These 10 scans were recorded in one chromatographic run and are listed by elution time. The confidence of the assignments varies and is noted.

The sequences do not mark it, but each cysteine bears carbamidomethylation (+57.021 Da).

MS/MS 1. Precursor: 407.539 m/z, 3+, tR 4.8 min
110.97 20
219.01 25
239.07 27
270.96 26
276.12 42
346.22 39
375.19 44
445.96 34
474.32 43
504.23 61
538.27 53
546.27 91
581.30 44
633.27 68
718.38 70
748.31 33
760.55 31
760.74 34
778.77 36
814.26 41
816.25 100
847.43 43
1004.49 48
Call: unidentified
Measured neutral mass: 1219.595 Da

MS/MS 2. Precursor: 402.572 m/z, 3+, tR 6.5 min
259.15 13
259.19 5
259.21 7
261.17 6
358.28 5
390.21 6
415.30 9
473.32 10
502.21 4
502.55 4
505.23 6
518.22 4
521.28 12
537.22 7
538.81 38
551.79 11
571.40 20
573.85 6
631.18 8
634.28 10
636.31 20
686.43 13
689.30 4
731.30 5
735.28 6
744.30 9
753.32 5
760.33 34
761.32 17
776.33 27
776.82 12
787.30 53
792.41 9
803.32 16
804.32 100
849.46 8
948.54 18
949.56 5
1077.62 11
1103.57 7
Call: IKVGRDYVQK
Match probability: 98%
Molecular formula: C54H92N16O15
Theoretical neutral mass: 1204.6928 Da
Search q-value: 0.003
Measured neutral mass: 1204.694 Da
Order not shown by the fragments: I1-K2, Y7-V8
Peak annotations: 259.15 z2, 521.28 z4, 636.31 z5, 792.41 z6, 259.21 c2, 358.28 c3, 415.30 c4, 571.40 c5, 686.43 c6, 538.81 c9++

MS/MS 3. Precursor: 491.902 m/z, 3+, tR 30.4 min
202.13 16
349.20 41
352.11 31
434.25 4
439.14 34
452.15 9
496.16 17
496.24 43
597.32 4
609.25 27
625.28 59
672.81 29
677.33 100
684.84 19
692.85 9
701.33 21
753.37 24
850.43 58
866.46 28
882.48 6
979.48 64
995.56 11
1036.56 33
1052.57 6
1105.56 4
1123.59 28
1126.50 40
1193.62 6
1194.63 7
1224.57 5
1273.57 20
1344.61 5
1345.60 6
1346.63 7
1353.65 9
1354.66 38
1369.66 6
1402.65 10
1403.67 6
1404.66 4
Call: CCSGILK(me)EM(ox)FAK
Match probability: 90%
Molecular formula: C62H104N16O19S3
Theoretical neutral mass: 1472.6826 Da
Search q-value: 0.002
Protein match: Bromodomain-containing protein 4 (BRD4, O60885)
Organism: Homo sapiens
Measured neutral mass: 1472.684 Da
Order not shown by the fragments: C1-K7
Peak annotations: 202.13 z2, 349.20 z3, 496.24 z4, 625.28 z5, 850.43 c7, 1126.50 c9, 1273.57 c10, 1344.61 c11, 672.81 c11++, 1345.60 c11 isotope

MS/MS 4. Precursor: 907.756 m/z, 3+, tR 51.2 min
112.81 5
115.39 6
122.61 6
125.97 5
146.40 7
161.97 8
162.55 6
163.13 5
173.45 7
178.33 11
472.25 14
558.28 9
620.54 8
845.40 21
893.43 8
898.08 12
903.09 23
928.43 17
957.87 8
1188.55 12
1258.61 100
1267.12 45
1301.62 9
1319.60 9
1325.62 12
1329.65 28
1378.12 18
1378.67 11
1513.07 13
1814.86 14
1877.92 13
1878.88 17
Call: unassigned
Measured neutral mass: 2720.246 Da

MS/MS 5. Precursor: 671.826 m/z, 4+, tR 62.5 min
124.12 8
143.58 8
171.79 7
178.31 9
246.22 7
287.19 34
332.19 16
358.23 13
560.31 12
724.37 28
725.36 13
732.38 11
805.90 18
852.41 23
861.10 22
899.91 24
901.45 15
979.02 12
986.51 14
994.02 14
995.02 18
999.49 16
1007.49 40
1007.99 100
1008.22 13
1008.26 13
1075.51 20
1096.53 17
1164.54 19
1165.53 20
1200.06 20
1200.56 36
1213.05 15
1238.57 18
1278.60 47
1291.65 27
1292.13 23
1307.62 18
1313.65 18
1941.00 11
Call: LMFSNCYK(me)YNPPDHEVVAMARK
Match probability: 90%
Molecular formula: C119H182N32O33S3
Theoretical neutral mass: 2683.2709 Da
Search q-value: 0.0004
Measured neutral mass: 2683.275 Da
Order not shown by the fragments: L1-K8, N10-H14, E15-V17, A18-M19
Peak annotations: 287.19 z2, 358.23 z3, 560.31 z5, 724.37 z13++, 805.90 z14++, 1075.51 c8, 1238.57 c9, 899.91 c14++, 1164.54 c19++, 1200.06 c20++, 852.41 c21+++, 1200.56 c20++ isotope

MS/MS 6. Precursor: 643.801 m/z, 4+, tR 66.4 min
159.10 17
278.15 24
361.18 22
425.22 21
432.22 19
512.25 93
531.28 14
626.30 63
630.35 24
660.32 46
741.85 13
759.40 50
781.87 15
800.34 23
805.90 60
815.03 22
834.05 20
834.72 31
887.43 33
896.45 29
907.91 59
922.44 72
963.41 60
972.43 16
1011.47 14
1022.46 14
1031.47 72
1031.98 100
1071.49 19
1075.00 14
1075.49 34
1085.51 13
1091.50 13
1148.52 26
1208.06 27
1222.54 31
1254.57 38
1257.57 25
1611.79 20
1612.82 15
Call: LM(ox)FSNCYK(me)YNPPDHEVVAMAR
Match probability: 99%
Molecular formula: C113H170N30O33S3
Theoretical neutral mass: 2571.1709 Da
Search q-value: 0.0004
Measured neutral mass: 2571.175 Da
Order not shown by the fragments: C6-K8, N10-P12, M19-A20
Peak annotations: 159.10 z1, 361.18 z3, 432.22 z4, 531.28 z5, 630.35 z6, 759.40 z7, 896.45 z8, 1011.47 z9, 660.32 z12++, 741.85 z13++, 1031.47 z17++, 1075.00 z18++, 1148.52 z19++, 815.03 z20+++, 278.15 c2, 425.22 c3, 512.25 c4, 626.30 c5, 1091.50 c8, 1254.57 c9, 781.87 c12++, 907.91 c14++, 972.43 c15++, 1071.49 c17++, 1208.06 c20++, 1031.98 z17++ isotope

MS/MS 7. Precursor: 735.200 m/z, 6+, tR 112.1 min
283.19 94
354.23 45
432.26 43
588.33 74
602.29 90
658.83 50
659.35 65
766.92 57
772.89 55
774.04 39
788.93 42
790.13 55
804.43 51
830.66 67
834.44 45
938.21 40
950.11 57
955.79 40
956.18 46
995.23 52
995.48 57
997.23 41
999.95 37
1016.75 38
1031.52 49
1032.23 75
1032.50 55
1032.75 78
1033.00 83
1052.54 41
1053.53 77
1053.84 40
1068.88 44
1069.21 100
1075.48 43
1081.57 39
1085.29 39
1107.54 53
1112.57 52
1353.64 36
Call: not identified
Measured neutral mass: 4405.156 Da

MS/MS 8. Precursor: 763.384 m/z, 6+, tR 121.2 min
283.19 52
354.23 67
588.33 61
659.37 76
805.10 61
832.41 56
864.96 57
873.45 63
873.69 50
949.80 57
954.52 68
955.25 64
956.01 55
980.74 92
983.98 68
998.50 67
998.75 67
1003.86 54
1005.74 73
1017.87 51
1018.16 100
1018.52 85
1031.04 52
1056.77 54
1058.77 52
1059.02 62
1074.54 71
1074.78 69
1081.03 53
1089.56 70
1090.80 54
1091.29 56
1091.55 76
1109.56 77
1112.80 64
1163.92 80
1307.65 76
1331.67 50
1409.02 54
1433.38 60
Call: KHAAYAWPFYKPVDVEALGLHDYCDIIKHPMDMSTIKSK
Match probability: 60%
Measured neutral mass: 4574.260 Da
Peak annotations: 283.19 c2, 354.23 c3, 588.33 c5, 659.37 c6, 1089.56 c9

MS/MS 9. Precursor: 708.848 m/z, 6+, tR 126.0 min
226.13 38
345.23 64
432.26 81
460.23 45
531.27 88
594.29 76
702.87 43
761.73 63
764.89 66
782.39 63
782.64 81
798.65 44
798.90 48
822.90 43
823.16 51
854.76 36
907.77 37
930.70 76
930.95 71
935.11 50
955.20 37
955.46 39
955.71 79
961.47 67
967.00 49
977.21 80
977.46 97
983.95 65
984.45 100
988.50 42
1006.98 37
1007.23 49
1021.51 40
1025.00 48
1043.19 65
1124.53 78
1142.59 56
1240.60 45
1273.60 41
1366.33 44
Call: HAAYAWPFYKPVDVEALGLHDYCDIIKHPMDM(ox)STIK
Match probability: 50%
Competing matches: HAAYAWPFYKPVDVEALGLHDYCDIIKHPM(ox)DMSTIK, probability 40%
Protein match: Bromodomain-containing protein 4 (BRD4, O60885)
Organism: Homo sapiens
Measured neutral mass: 4247.044 Da
Peak annotations under the best match: 345.23 z3, 432.26 z4, 594.29 z10++, 764.89 z13++, 983.95 z16++, 226.13 c2, 460.23 c4, 531.27 c5, 961.47 c8, 1124.53 c9, 782.39 c13++, 988.50 c17++, 761.73 c20+++, 907.77 c23+++, 1021.51 c26+++, 984.45 z16++ isotope

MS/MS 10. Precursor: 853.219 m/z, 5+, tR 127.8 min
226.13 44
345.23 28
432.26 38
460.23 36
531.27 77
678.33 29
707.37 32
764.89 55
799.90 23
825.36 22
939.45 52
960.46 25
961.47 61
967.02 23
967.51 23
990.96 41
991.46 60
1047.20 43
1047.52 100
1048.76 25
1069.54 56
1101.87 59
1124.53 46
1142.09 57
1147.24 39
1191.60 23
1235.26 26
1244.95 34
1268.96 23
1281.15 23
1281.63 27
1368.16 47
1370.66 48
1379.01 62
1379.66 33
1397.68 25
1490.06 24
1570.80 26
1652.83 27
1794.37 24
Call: HAAYAWPFYKPVDVEALGLHDYCDIIK(me)HPM(ox)DMSTIK
Match probability: 40%
Competing matches: HAAYAWPFYK(me)PVDVEALGLHDYCDIIKHPM(ox)DMSTIK, probability 25%; HAAYAWPFYKPVDVEALGLHD(me)YCDIIKHPM(ox)DMSTIK, probability 15%; HAAYAWPFYKPVDVEALGLHDYCDIIK(me)HPMDM(ox)STIK, probability 5%
Protein match: Bromodomain-containing protein 4 (BRD4, O60885)
Organism: Homo sapiens
Measured neutral mass: 4261.059 Da
Peak annotations under the best match: 345.23 z3, 432.26 z4, 678.33 z6, 825.36 z7, 990.96 z16++, 1047.20 z27+++, 1244.95 z31+++, 226.13 c2, 460.23 c4, 531.27 c5, 961.47 c8, 1124.53 c9, 1142.09 c20++, 1281.15 c22++, 960.46 c8-H, 991.46 z16++ isotope

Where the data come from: Species: Homo sapiens. The study asks how PRMT2/4-mediated arginine methylation regulates BRD4 in transcription and DNA repair. Myc-BRD4 expressed in HEK293T cells was immunoprecipitated, gel-separated and digested to map arginine methylation sites by LC-MS/MS. The sample: strain: HEK293T; material: Myc-BRD4 immunoprecipitate gel band; genotype: overexpression of Myc-BRD4. The peptides result from digestion with trypsin. Spectra were acquired by ETD fragmentation; the instrument was Orbitrap Fusion Lumos.